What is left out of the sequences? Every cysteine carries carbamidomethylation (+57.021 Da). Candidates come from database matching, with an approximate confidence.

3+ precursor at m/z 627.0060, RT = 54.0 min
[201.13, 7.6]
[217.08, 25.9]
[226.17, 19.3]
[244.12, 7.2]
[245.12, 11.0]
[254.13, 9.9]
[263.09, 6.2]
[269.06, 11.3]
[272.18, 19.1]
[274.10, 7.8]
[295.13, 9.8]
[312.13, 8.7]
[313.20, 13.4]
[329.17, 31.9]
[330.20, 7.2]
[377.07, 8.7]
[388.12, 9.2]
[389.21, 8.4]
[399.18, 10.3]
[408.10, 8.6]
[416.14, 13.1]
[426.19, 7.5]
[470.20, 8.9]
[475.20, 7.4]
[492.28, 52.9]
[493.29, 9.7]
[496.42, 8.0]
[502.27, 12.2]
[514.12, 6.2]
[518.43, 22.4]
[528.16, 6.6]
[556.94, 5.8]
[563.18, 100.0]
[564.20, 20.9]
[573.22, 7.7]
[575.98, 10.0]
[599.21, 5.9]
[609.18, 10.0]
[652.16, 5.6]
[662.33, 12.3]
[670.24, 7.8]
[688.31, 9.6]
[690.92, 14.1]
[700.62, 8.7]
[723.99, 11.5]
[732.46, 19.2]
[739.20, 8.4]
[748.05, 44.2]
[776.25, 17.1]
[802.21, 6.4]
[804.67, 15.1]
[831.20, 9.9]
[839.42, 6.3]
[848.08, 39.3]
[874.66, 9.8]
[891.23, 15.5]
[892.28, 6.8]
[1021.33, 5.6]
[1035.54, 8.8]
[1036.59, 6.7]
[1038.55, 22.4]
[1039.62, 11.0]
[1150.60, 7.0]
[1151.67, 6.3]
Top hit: no peptide assigned
Neutral mass: 1877.996 Da

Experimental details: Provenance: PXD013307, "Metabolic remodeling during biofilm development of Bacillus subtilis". Species of origin: Bacillus subtilis subsp. subtilis NCIB 3610 = ATCC 6051 = DSM 10. Sample details: strain: NCIB 3610; material: pellicle biofilm cells; time: 32 h. Proteins were proteolysed with trypsin. Fragmentation was done with HCD. Fragment m/z values are accurate only to about 0.5.